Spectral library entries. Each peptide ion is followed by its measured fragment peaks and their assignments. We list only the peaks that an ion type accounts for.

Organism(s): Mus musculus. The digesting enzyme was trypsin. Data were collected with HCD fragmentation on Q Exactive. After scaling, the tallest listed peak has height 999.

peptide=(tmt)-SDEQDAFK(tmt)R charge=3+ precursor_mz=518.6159
101.072 ... 36 <immonium Q>
102.056 ... 53 <immonium E>
112.087 ... 69 <immonium R-NH3>
120.081 ... 219 <immonium F>
158.093 ... 67 <y1-NH3>
175.119 ... 426 <y1>
230.170 ... 590 <whole tag>
266.692 ... 30 <y2^2>
317.203 ... 85 <b1>
331.714 ... 39 <y3-NH3^2>
340.226 ... 26 <y3^2>
367.232 ... 36 <y4-NH3^2>
375.745 ... 999 <y4^2>
432.230 ... 424 <b2>
488.778 ... 24 <y6-NH3^2>
497.287 ... 73 <y6^2>
515.352 ... 114 <y2-NH3>
533.278 ... 67 <a3>
561.273 ... 180 <b3>
561.810 ... 161 <y7^2>
576.371 ... 32 <int(AFK(tmt))>
661.337 ... 31 <a4>
662.422 ... 51 <y3-NH3>
689.331 ... 74 <b4>
750.484 ... 24 <y4>
787.330 ... 34 <b5-NH3>
804.358 ... 358 <b5>
875.392 ... 61 <b6>
1022.466 ... 35 <b7>
Match confidence: secure